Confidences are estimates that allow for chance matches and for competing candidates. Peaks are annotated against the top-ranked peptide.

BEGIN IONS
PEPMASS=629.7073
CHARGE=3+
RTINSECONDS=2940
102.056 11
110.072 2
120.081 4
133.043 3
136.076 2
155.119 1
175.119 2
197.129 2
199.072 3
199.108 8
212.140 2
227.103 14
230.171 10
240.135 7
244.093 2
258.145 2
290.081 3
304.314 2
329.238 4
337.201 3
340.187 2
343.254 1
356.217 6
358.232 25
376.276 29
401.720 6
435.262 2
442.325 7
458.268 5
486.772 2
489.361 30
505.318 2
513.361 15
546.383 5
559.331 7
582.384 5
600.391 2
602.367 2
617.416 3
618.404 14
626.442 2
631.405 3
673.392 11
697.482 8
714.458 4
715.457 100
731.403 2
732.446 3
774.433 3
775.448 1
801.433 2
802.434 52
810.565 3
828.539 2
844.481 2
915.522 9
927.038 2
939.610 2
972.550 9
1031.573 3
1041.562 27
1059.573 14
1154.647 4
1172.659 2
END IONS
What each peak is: {"102.056": "Imm-E", "133.043": "Imm-C(cam)", "199.108": "int. PE-CO", "227.103": "int. PE", "230.171": "whole tag", "240.135": "int. LGS-H2O", "258.145": "int. LGS", "290.081": "int. C[Carbamidomethyl]E", "329.238": "b1", "340.187": "int. LPE", "358.232": "y4++", "376.276": "y1", "442.325": "b2", "489.361": "y2", "513.361": "b3", "600.391": "y3-H2O", "618.404": "y3", "673.392": "b4", "715.457": "y4", "802.434": "b5", "828.539": "y5", "915.522": "b6", "1031.573": "a8", "1041.562": "b8-H2O", "1059.573": "b8", "1154.647": "b9-H2O", "1172.659": "b9"}
Shortlist:
1. [TMT6plex]-VIAC[Carbamidomethyl]ELGSLPELK[TMT6plex], probability 0.99
Modifications: a TMT 6/10/11-plex tag on the N-terminus, carbamidomethylation on C4 and a TMT 6/10/11-plex tag on K13
Formula: C79[13C]8H149N17[15N]2O24S
Theoretical neutral mass: 1886.0953 Da
Mass error: +2.5 ppm
Protein match: Leucine--tRNA ligase, cytoplasmic (Lars1, Q5PPJ6)
Protein positions: 973-985
Observed mass: 1886.100 Da
Stretches of unproven order: G7-S8
Likely also present: [TMT6plex]-ILGLAIESQDAGIK[TMT6plex] [z=3] - y3 546.383, y4 617.416, b4 626.442, b5 697.482, y5 732.446, b6 810.565, b7 939.610

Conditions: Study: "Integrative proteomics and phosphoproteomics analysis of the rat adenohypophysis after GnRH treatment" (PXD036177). Sampled organism(s): Rattus norvegicus. For digestion, trypsin was used. Mass spectrometer Q Exactive HF, fragmentation HCD.